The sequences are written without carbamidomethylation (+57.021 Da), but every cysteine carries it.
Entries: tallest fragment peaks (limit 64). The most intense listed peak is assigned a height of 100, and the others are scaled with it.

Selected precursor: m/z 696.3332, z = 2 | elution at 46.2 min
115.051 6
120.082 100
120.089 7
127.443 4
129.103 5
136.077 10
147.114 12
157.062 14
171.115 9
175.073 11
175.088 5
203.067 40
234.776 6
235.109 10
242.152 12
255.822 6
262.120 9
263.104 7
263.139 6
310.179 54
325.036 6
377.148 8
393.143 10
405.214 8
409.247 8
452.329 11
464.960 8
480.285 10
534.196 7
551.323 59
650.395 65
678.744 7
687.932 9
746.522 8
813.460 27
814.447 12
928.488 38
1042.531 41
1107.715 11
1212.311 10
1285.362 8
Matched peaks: 120.082: Imm-F; 129.103: y1-H2O; 136.077: Imm-Y; 147.114: y1; 171.115: internal VA; 175.073: a2; 203.067: b2; 235.109: internal DF-CO; 242.152: internal VAA; 262.120: internal FN; 263.104: internal DF; 263.139: internal YV; 310.179: y2; 377.148: internal DFN; 393.143: internal NN(deam)Y; 405.214: internal YVAA; 409.247: y3; 480.285: y4; 551.323: y5; 650.395: y6; 813.460: y7; 928.488: y8; 1042.531: y9
Best hit: SDFNN(deam)YVAAVYK
How sure: 0.95
PTMs: deamidation on N5; Error: +8.2 ppm; Matched intensity: 80%; Backbone bonds with an ion: 10 of 11; Protein: Phospholipid phosphatase 2 (PLPP2, O43688); Organism: Homo sapiens

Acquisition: The analysed material came from Homo sapiens. Digestion protease: trypsin. The experiment used HCD for fragmentation.